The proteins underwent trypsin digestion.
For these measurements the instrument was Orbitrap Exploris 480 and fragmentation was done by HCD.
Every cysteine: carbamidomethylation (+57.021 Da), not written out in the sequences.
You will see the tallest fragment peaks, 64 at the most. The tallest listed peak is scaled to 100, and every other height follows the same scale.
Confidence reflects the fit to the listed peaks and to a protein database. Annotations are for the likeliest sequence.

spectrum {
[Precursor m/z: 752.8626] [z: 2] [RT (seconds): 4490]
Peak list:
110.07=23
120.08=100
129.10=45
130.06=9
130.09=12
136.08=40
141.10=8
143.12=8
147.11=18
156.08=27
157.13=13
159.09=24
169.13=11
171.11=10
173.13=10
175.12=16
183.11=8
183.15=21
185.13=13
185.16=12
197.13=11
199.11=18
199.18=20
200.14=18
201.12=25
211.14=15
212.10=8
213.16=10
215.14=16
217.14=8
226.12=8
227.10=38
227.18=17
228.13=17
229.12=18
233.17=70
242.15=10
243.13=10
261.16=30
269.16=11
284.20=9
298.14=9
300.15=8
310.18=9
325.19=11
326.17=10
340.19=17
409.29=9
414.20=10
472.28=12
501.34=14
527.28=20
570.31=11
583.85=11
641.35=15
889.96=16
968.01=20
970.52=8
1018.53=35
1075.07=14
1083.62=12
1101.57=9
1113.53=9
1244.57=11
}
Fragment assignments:
120.08	imm(F)
233.17	a2
261.16	b2
156.08	y1
110.07	imm(H)
641.35	y6
1244.57	y11
269.16	y2
570.31	y5
242.15	int. IAG
1113.53	y10
What it could be:
1) FIMDDEIAGMLLH (85%)
Modifications: none; Elemental formula: C67H105N15O20S2; Theoretical neutral mass: 1503.7102 Da; Precursor mass error: +0.3 ppm; Matched intensity: 28%; Precursor neutral mass: 1503.711 Da; Specificity: one end was not made by the enzyme; Order not fixed by the main ion series: F1-I2, D4-I7, G9-L11